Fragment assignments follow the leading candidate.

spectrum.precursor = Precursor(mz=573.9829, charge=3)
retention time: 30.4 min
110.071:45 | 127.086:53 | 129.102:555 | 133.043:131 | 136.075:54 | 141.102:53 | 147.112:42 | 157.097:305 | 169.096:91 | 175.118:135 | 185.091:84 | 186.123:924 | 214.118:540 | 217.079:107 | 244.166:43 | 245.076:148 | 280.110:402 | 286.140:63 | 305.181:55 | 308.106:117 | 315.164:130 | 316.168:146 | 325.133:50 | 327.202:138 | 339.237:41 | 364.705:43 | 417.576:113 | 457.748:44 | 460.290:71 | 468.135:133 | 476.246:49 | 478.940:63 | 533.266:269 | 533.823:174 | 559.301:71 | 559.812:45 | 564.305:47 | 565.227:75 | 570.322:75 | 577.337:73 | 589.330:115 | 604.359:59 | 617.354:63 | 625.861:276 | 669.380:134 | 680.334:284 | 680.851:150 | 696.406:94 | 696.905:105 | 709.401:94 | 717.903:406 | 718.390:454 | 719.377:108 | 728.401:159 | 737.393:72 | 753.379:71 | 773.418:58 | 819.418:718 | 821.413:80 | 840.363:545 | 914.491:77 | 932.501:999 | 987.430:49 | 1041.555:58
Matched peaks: 175.118 -> y1, 728.401 -> y6, 364.705 -> y6++, 533.823 -> y9++, 577.337 -> y10++, 625.861 -> y11++, 669.380 -> y12++, 717.903 -> y13++, 478.940 -> y13+++, 157.097 -> b2, 286.140 -> b3, 773.418 -> b15++, 617.354 -> y11-NH3++, 709.401 -> y13-NH3++, 129.102 -> a2, 339.237 -> PIK internal
Assignment: GVEPSPSPIKPGDIK(carb)R (80%); else other (20%)

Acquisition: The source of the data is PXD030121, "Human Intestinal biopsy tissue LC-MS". Species sampled: Homo sapiens. The peptides result from digestion with trypsin. Measured on Orbitrap Exploris 480 (HCD).